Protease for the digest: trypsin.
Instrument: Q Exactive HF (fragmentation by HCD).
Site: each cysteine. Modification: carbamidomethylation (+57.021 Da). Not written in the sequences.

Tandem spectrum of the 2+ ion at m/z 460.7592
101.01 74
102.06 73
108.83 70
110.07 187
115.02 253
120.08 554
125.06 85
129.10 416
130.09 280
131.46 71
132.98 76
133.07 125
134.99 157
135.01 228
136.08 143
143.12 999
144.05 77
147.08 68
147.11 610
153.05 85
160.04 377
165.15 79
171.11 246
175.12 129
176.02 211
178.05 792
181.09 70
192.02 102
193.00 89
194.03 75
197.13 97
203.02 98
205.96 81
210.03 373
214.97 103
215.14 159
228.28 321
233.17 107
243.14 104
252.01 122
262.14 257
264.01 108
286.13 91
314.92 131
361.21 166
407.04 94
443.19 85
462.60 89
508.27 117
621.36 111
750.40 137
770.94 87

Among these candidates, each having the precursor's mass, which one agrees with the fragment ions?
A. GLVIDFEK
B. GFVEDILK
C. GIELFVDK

The answer is GIELFVDK, option C. Matched b and y fragment ions: 3 for A, 1 for B and 7 for C.

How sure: very strong, 99%
Assigned peaks:
immonium E 102.06
immonium F 120.08
y1-H2O 129.10
y1-NH3 130.09
a2 143.12
y1 147.11
b2 171.11
y2 262.14
y3 361.21
y4 508.27
y5 621.36
y6 750.40